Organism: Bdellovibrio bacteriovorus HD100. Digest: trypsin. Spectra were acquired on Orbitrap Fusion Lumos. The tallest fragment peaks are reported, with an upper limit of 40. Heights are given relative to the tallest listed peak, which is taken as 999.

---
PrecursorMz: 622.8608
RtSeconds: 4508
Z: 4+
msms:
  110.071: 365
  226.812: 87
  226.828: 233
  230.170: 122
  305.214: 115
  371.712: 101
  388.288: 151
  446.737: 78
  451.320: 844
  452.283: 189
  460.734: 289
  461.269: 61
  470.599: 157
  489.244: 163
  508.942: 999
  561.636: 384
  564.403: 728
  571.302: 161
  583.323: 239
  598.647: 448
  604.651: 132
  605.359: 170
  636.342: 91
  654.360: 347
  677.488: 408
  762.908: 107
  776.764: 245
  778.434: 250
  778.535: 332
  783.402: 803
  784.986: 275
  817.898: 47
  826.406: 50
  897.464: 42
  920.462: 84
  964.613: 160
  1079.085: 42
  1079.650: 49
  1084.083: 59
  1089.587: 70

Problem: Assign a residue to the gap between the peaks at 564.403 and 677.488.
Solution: That is a gap of 113.085, so it matches leucine or isoleucine (L/I) (residue mass 113.084).

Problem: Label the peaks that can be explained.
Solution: 451.320: y1+, 564.403: y2+, 677.488: y3+, 778.535: y4+, 964.613: y5+, 1079.650: y6+, 784.986: y8++, 452.283: b1+, 583.323: b2+, 654.360: b3+, 783.402: b4+, 920.462: b5+, 460.734: b5++, 489.244: b6++, 470.599: b7+++, 762.908: b8++, 508.942: b8+++, 604.651: b10+++, 897.464: b10-H2O++, 605.359: int GK[+304.2071]D, 110.071: Imm-H, 305.214: intact tag

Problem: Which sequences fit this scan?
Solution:
1. [+304.2071]-FMAEHGK[+304.2071]DWTLLK[+304.2071] 0.99

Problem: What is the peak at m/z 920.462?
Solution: The signal at m/z 920.462 corresponds to b5+, namely the first 5 residues (FMAEH), charge 1+.

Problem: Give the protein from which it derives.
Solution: Putative sun protein (sun, Q6MNX6), residues 361 to 373.

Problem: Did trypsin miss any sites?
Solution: 1 altogether: after K7.